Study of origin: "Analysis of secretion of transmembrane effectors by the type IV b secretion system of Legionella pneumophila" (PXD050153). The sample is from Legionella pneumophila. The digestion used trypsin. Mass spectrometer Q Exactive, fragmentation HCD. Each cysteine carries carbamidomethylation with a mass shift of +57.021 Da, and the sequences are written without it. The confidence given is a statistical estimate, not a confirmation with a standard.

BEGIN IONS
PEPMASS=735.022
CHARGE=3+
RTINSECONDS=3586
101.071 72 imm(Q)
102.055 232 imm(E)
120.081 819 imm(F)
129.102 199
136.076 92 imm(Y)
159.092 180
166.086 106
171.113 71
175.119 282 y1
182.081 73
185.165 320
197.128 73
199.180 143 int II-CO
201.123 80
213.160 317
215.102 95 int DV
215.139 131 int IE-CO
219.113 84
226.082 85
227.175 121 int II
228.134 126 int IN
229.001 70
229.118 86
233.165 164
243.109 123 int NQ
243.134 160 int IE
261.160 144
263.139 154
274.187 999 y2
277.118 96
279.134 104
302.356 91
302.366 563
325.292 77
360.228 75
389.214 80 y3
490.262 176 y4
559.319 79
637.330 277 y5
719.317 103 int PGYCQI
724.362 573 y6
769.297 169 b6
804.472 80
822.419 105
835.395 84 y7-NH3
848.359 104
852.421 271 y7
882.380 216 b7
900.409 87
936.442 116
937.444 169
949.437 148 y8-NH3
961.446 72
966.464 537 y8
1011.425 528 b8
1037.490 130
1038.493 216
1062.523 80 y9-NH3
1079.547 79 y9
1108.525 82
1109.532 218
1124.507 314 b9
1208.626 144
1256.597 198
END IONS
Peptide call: YPGYCQIEIINQSFTDVR
ID confidence: 0.99
Other candidates: n/a
Molecular formula: C98H147N25O31S
Intensity explained: 58%
Bonds covered: 12 of 17
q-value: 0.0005
From protein: VirK protein (C3928_04335, A0A0C9PG21)
Location: 43-60
Organism: Legionella pneumophila
Precursor neutral mass: 2202.044 Da
Termini: one end was not made by the enzyme
Residues whose order the peaks leave open: Y1-Q6